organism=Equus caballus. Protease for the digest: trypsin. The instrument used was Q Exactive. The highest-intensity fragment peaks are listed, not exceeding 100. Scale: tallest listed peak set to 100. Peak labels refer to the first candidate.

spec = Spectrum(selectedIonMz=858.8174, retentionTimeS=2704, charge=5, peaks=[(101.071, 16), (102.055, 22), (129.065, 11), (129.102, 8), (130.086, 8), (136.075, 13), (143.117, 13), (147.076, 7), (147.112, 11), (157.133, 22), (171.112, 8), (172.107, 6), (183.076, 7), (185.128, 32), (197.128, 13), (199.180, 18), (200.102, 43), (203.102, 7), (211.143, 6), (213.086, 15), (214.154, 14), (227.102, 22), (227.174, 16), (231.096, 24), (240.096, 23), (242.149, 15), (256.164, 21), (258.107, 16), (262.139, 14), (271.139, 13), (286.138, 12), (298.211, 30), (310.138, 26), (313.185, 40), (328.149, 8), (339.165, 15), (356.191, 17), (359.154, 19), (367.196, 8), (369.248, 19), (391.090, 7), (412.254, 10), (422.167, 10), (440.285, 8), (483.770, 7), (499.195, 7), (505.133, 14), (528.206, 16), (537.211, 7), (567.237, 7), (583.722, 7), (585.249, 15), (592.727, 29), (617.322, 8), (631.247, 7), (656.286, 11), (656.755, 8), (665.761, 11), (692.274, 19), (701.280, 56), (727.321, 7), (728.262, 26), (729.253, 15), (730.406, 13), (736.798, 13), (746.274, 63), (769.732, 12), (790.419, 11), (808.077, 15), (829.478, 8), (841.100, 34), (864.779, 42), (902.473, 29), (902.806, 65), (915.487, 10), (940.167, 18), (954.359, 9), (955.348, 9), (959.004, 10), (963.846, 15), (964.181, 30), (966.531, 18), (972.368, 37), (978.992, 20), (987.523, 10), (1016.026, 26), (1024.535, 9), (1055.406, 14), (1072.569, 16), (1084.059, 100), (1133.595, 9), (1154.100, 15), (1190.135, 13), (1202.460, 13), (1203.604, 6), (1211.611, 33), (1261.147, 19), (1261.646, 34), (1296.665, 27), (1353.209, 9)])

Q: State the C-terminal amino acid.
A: K, that is, lysine.

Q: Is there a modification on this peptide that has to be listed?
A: Yes, the following: carbamidomethylation on C4.

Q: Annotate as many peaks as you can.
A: 147.112 [y1+ +K], 262.139 [y2+ +D], 617.322 [y5+ +NQI], 730.406 [y6+ +L], 829.478 [y7+ +V], 966.531 [y8+ +H], 483.770 [y8++], 790.419 [y13++], 915.487 [y15++ +HI], 959.004 [y16++ +S], 1016.026 [y17++ +N], 1072.569 [y18++ +I], 1154.100 [y19++ +Y], 769.732 [y19+++], 1211.611 [y20++ +D], 808.077 [y20+++], 1261.147 [y21++ +V], 841.100 [y21+++], 1296.665 [y22++ +A], 864.779 [y22+++], 1353.209 [y23++ +L], 902.473 [y23+++], 940.167 [y24+++ +L], 963.846 [y25+++ +A], 987.523 [y26+++ +A], 242.149 [b2+ +QL], 356.191 [b3+ +N], 631.247 [b5+ +C[+57.0215]D], 746.274 [b6+ +D], 972.368 [b8+ +PE], 1202.460 [b10+ +TE], 129.102 [y1-H2O+], 130.086 [y1-NH3+], 339.165 [b3-NH3+], 499.195 [b4-NH3+], 728.262 [b6-H2O+], 729.253 [b6-NH3+], 954.359 [b8-H2O+], 955.348 [b8-NH3+], 1055.406 [b9-H2O+], 101.071 [a1+], 214.154 [a2+], 143.117 [internal AV-CO], 157.133 [internal AL-CO], 171.112 [internal AV], 172.107 [internal QA-CO], 185.128 [internal AL], 199.180 [internal LL-CO], 200.102 [internal QA], 203.102 [internal ET-CO], 213.086 [internal DP], 227.102 [internal PE], 227.174 [internal LL], 231.096 [internal ET], 240.096 [internal EQ-H2O], 256.164 [internal AAL], 258.107 [internal EQ], 271.139 [internal QAA], 286.138 [internal AVD], 298.211 [internal ALL], 310.138 [internal PET-H2O], 328.149 [internal PET], 359.154 [internal TEQ], 369.248 [internal AALL], 391.090 [internal C[+57.0215]DD], 505.133 [internal NC[+57.0215]DD], 585.249 [internal PETEQ], 656.286 [internal PETEQA], 102.055 [imm. E], 136.075 [imm. Y], 902.806 [y23+++ M+1], 964.181 [y25+++ M+1], 1261.646 [y21++ M+1]

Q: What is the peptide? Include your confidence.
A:
1) QLNC[+57.0215]DDPETEQAALLAVDYINSHIHQGYKHVLNQIDK | near certain, 99%